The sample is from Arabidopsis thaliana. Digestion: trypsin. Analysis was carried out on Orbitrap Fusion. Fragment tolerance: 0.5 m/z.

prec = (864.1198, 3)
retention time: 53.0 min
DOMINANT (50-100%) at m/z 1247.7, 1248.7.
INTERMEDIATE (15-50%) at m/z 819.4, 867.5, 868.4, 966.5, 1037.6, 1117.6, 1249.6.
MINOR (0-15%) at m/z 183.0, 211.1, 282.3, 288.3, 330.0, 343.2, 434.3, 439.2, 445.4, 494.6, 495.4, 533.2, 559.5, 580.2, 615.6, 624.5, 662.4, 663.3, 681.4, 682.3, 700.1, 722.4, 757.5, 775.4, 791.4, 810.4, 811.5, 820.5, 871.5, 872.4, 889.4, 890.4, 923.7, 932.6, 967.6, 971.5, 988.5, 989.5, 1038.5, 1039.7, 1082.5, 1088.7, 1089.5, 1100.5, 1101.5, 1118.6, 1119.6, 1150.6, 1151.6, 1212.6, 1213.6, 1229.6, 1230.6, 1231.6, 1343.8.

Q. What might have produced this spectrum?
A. TM[Oxidation]GQVELNVELIPLAVGETYELR (firm)

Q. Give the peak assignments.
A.
| m/z | ion |
|---|---|
| 288.3 | y2 |
| 533.2 | b5 |
| 580.2 | y4 |
| 624.5 | y11²⁺ |
| 662.4 | b6 |
| 681.4 | y5 |
| 682.3 | y5+i |
| 775.4 | b7 |
| 810.4 | y6 |
| 811.5 | y6+i |
| 867.5 | y7 |
| 868.4 | y7+i |
| 871.5 | b8-H2O |
| 872.4 | b8-NH3 |
| 889.4 | b8 |
| 890.4 | b8+i |
| 966.5 | y8 |
| 967.6 | y8+i |
| 971.5 | b9-NH3 |
| 988.5 | b9 |
| 989.5 | b9+i |
| 1037.6 | y9 |
| 1038.5 | y9+i |
| 1100.5 | b10-NH3 |
| 1101.5 | b10-NH3+i |
| 1117.6 | b10 |
| 1118.6 | b10+i |
| 1150.6 | y10 |
| 1151.6 | y10+i |
| 1229.6 | y11-H2O |
| 1230.6 | b11 |
| 1231.6 | b11+i |
| 1247.7 | y11 |
| 1248.7 | y11+i |
| 1343.8 | b12 |